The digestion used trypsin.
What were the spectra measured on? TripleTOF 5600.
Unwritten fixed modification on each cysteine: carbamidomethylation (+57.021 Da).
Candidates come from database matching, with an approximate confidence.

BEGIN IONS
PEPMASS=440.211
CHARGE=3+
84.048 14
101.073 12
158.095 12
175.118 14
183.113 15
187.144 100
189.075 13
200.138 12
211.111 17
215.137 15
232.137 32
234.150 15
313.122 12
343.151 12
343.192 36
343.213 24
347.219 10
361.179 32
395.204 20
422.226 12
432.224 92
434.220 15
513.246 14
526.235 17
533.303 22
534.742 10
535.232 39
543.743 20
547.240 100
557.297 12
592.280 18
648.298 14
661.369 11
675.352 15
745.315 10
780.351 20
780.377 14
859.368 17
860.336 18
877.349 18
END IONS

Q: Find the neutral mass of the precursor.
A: Neutral mass: 1317.611 Da; formula: (m/z − 1.00728) × 3.

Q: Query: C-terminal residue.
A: R = arginine.

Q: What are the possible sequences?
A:
1) TIQVDNTDAEGR (99%)

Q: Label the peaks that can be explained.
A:
- 158.10: y1-NH3
- 175.12: y1
- 187.14: a2
- 215.14: b2
- 232.14: y2
- 343.19: b3
- 361.18: y3
- 432.22: y4
- 543.74: y10-H2O++
- 547.24: y5
- 557.30: b5
- 648.30: y6
- 745.32: y7-NH3
- 859.37: y8-H2O
- 860.34: y8-NH3
- 877.35: y8

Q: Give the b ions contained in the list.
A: b2, b3 and b5.